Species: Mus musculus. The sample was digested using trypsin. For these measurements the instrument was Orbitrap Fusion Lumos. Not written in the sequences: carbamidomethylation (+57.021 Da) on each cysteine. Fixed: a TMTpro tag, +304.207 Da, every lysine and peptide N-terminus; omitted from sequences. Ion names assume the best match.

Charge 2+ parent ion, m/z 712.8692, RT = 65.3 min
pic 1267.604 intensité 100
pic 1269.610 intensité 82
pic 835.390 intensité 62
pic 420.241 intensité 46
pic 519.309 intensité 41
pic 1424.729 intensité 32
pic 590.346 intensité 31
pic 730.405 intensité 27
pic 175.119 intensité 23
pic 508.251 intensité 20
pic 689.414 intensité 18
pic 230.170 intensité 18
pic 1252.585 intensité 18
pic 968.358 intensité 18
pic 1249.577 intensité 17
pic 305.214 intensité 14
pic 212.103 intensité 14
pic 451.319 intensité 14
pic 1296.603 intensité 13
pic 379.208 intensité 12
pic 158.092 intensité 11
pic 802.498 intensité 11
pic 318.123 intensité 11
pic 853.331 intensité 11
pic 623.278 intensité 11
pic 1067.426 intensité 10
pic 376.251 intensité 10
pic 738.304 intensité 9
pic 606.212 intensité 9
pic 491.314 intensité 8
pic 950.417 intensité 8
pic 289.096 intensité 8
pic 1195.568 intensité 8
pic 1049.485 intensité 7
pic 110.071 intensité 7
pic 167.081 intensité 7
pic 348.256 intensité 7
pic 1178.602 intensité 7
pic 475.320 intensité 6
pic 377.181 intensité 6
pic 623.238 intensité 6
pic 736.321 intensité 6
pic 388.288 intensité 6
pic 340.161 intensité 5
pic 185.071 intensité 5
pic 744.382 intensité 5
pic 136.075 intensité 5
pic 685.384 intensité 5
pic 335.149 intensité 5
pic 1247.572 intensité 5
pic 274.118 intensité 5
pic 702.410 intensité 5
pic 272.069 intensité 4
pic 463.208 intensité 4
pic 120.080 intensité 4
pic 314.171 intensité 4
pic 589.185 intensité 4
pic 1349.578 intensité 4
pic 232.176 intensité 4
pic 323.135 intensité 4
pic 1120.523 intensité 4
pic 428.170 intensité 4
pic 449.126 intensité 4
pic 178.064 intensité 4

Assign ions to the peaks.
* 158.092 = y1-NH3
* 175.119 = y1
* 305.214 = cleaved tag
* 314.171 = internal-VDV
* 318.123 = y2-NH3
* 335.149 = y2
* 348.256 = a1
* 376.251 = b1
* 449.126 = internal-CQC
* 463.208 = y3
* 475.320 = b2
* 590.346 = b3
* 606.212 = y4-NH3
* 623.238 = y4
* 689.414 = b4
* 736.321 = y5
* 802.498 = b5
* 835.390 = y6
* 950.417 = y7
* 1049.485 = y8
* 1424.729 = prec

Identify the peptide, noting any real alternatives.
* AVDVLCQCR 99%
Likely also present: DVPNPNQVDDDDEGFR (3+, m/z 712.66): y3 379.208, y4 508.251, b2 519.309, y5 623.278, b4 730.405, y6 738.304, y7 853.331, y8 968.358, y9 1067.426